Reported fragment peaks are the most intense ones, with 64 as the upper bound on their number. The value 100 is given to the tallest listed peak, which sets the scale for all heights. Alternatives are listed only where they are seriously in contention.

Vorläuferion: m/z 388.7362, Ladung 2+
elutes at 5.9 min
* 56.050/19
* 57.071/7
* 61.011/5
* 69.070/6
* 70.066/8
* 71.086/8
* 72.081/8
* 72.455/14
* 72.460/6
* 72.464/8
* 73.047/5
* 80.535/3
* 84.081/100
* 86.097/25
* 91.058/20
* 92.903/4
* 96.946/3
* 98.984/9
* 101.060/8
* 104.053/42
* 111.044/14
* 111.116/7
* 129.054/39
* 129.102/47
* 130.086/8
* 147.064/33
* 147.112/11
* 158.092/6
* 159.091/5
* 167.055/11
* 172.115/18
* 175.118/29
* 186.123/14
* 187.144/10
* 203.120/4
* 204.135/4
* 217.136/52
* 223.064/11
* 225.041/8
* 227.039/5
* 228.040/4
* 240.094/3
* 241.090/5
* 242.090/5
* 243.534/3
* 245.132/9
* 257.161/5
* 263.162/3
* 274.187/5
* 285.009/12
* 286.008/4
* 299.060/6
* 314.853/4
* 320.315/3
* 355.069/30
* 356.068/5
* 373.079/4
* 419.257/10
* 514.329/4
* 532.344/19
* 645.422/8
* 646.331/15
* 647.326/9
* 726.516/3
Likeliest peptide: MLLSGKK [probable, 95%]
Modifications: none | Molecular formula: C34H65N9O9S | Theoretical neutral mass: 775.4626 Da | From protein: Enoyl-[acyl-carrier-protein] reductase [NADH] (fabI, A0A0K2G6S1) | Organism: Nitrospira moscoviensis | Measured neutral mass: 775.458 Da | Residues whose order the peaks leave open: S4-K6
Assignments:
84.081	imm. K-NH3
86.097	imm. L/I
104.053	imm. M
129.102	y1-H2O
130.086	y1-NH3
147.112	y1
217.136	a2
245.132	b2
419.257	y4
514.329	y5-H2O
532.344	y5
645.422	y6

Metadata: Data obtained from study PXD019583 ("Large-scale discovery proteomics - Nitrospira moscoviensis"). Sample: Nitrospira moscoviensis. Conditions of this sample: run type: fraction series; strain: M-1; genome: NZ_CP011801.1; material: cells; medium: NOB mineral salts medium with nitrite; setting: membrane bioreactor, steady state; extract: soluble protein fraction, high pH reversed-phase fractionated; fraction: high pH fraction 8. The proteins were cleaved with trypsin. Data were collected on Q Exactive.